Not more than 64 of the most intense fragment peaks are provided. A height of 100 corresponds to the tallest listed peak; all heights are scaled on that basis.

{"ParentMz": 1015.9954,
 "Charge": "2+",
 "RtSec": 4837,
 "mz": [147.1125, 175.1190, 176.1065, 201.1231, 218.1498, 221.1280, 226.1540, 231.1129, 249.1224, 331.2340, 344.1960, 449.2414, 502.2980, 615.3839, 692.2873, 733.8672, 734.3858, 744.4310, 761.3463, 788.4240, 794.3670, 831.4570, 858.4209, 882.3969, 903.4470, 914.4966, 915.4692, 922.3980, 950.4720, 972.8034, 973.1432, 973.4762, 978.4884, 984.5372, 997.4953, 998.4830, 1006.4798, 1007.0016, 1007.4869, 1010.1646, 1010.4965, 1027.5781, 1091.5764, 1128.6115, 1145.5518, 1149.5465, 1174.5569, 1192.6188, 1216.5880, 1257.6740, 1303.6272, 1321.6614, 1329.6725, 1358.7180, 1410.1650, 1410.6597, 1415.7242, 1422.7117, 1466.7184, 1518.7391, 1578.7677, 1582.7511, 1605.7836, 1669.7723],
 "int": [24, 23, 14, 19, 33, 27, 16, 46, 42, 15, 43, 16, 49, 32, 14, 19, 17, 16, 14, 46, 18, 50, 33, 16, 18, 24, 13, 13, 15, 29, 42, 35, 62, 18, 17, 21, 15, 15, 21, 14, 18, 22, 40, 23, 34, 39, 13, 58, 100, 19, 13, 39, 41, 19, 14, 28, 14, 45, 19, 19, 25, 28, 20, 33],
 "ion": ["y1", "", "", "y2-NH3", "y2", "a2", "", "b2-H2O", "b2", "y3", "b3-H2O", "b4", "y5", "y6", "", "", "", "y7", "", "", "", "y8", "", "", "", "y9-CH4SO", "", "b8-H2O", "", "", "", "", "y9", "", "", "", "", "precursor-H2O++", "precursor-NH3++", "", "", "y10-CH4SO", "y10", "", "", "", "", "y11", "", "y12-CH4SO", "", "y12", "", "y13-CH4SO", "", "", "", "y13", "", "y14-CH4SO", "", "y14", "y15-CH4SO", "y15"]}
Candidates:
  FTLSC(cam)TETLM(ox)SELGNIAK 0.99
Theoretical neutral mass: 2029.9700 Da
Mass error: +3.1 ppm
Explained intensity: 51%
Bonds covered: 15 of 17
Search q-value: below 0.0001
Source protein: Guanine deaminase (Gda, Q9R111)
Position in protein: 214-231
Taxon: Mus musculus
Stretches of unproven order: F1-T2, G14-N15
Looks chimeric with: KPPLFNMNAMSALYHIAQNDSPTLQSR [z=3] - y1 175.1190, b2 226.1540, y7 788.4240, y8 903.4470, y10 1145.5518, y11 1216.5880, y12 1329.6725, b13 1415.7242

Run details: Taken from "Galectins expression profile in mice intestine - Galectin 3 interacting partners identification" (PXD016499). Organism: Mus musculus. Sample details: strain: C57BL/6; material: jejunum enterocytes. Protein cleavage by trypsin. The spectra were recorded with HCD fragmentation.